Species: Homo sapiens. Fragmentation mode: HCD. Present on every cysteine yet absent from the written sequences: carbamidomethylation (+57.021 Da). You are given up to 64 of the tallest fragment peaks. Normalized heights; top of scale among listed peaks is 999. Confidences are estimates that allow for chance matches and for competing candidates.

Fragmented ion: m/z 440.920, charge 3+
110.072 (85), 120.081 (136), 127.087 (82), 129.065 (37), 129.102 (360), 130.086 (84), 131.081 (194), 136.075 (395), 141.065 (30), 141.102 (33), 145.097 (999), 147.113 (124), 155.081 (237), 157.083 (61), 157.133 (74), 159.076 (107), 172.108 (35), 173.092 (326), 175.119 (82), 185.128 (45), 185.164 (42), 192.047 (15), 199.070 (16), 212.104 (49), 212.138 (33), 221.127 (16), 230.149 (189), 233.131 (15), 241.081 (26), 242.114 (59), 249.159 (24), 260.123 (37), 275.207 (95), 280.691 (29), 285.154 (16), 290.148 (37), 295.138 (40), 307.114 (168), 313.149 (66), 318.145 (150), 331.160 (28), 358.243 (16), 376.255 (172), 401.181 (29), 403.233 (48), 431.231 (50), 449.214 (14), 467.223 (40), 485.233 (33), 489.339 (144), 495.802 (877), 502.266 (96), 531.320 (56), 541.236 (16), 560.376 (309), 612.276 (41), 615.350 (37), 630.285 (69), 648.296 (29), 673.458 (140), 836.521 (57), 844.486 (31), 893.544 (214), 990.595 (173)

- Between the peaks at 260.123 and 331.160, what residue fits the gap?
  The residue mass of alanine (A) is 71.037, which matches the gap of 71.037.

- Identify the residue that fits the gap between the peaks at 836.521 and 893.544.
  The interval measures 57.023 and matches glycine (G), residue mass 57.021.

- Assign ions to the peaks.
  - 147.11: y1 +K
- 275.21: y2 +K
- 376.26: y3 +T
- 489.34: y4 +I
- 560.38: y5 +A
- 280.69: y5++
- 673.46: y6 +L
- 836.52: y7 +Y
- 893.54: y8 +G
- 990.60: y9 +P
- 495.80: y9++
- 531.32: y10++ +A
- 173.09: b2 +TA
- 260.12: b3 +S
- 331.16: b4 +A
- 485.23: b6 +PG
- 648.30: b7 +Y
- 129.10: y1-H2O
- 130.09: y1-NH3
- 358.24: y3-H2O
- 155.08: b2-H2O
- 242.11: b3-H2O
- 313.15: b4-H2O
- 467.22: b6-H2O
- 630.29: b7-H2O
- 145.10: a2
- 131.08: int AS-CO
- 141.07: int AS-H2O
- 157.13: int LA-CO
- 159.08: int AS
- 185.13: int LA
- 212.14: int TK-H2O
- 230.15: int TK
- 318.15: int PGY
- 431.23: int PGYL
- 502.27: int PGYLA
- 615.35: int PGYLAI
- 136.08: Imm-Y

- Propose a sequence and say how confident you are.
  1) TASAPGYLAITKK: 90%

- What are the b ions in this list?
  b2, b3, b4, b6 and b7.

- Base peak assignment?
  The peak at m/z 145.097 is a2: the first 2 residues (TA), charge 1+, minus CO.

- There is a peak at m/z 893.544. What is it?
  The peak at m/z 893.544 is assigned to y8, which represents the last 8 residues (GYLAITKK), charge 1+.

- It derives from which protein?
  Carboxypeptidase E (CPE, P16870), residues 422 to 434.